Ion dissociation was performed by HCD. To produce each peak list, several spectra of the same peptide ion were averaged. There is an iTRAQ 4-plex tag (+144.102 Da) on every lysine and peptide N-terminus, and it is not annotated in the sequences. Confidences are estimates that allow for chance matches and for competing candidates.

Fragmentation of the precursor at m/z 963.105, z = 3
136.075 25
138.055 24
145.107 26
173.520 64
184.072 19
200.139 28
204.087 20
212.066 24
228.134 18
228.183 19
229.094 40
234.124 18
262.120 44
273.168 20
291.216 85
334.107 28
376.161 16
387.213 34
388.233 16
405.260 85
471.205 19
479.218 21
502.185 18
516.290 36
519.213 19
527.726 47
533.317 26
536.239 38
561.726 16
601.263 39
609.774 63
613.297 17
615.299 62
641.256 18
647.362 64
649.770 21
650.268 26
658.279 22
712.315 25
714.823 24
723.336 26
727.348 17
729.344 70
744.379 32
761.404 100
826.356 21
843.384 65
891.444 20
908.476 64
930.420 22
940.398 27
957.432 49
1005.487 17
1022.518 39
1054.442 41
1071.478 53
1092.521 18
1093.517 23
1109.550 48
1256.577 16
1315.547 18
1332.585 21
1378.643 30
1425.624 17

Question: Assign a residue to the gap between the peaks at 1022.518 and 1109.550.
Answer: A difference of 87.032 is observed; it matches serine (S), residue mass 87.032.

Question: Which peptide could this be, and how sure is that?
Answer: QNNNNNNNFNIGEM[Oxidation]SNFNNQNK (99%)

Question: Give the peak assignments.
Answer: 761.404 is y5; 405.260 is y2; 291.216 is y1; 729.344 is b5; 843.384 is b6; 647.362 is y4; 908.476 is y6; 615.299 is b4; 1071.478 is b8; 957.432 is b7; 1109.550 is y8; 262.120 is int. NF; 1054.442 is b8-17; 229.094 is int. NN; 1022.518 is y7; 516.290 is y3-17; 387.213 is b2; 744.379 is y5-17; 1378.643 is y11-64; 200.139 is int. NI-28; 334.107 is int. GEM[Oxidation]; 940.398 is b7-17; 533.317 is y3; 145.107 is intact tag; 712.315 is b5-17; 1093.517 is y8-17 iso1; 1332.585 is b10; 826.356 is b6-17; 891.444 is y6-17; 273.168 is b1; 228.134 is int. NI; 234.124 is int. NF-28; 1092.521 is y8-17; 1005.487 is y7-17; 1425.624 is y11-17; 388.233 is y2-17; 1256.577 is y9; 376.161 is int. NNF

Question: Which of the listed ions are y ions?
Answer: y1, y2, y3, y4, y5, y6, y7, y8 and y9.

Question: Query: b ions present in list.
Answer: b1, b2, b4, b5, b6, b7, b8 and b10.